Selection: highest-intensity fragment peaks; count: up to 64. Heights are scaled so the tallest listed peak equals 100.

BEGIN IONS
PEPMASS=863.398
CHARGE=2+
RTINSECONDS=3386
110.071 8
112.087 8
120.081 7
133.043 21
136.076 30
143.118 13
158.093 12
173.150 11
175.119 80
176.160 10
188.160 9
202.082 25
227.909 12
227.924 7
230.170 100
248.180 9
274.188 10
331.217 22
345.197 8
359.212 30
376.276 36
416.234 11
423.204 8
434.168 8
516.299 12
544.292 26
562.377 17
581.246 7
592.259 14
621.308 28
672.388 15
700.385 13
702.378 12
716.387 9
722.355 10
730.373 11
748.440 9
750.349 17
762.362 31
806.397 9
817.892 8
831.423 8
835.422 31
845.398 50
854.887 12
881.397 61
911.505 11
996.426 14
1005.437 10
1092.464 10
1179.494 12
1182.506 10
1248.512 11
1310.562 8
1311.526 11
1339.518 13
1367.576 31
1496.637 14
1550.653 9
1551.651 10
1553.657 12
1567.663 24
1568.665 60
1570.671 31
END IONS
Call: [+229.1629]-EGQWDC[+57.0215]SSC[+57.0215]LVR [0.99]
PTMs: a TMT 6/10/11-plex tag on the N-terminus, carbamidomethylation on C6 and carbamidomethylation on C9; Intensity explained: 49%; Bond coverage: 11 of 11; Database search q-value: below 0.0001; Protein match: E3 SUMO-protein ligase RanBP2 (RANBP2, P49792); Residues: 1544-1555; Organism: Homo sapiens; Precursor neutral mass: 1724.781 Da
Assigned peaks: 112.09 imm R-NH3, 133.04 imm C(cam), 158.09 y1-NH3, 175.12 y1, 230.17 tag ion, 274.19 y2, 331.22 a1, 359.21 b1, 416.23 b2, 516.30 a3, 544.29 b3, 702.38 a4, 730.37 b4, 845.40 b5, 854.89 p-NH3++, 881.40 y7, 996.43 y8, 1005.44 b6, 1092.46 b7, 1179.49 b8, 1182.51 y9, 1310.56 y10, 1311.53 a9, 1339.52 b9, 1367.58 y11

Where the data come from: The biological material was derived from Homo sapiens. Sample conditions: strain: HEK293; material: cell lysate; treatment: anti-myc co-immunoprecipitation (PMP22 bait); extract: anti-myc immunoprecipitate; method: TMT 6-plex, MudPIT LC-MS/MS. Protein digestion was performed with trypsin. The experiment used HCD for fragmentation.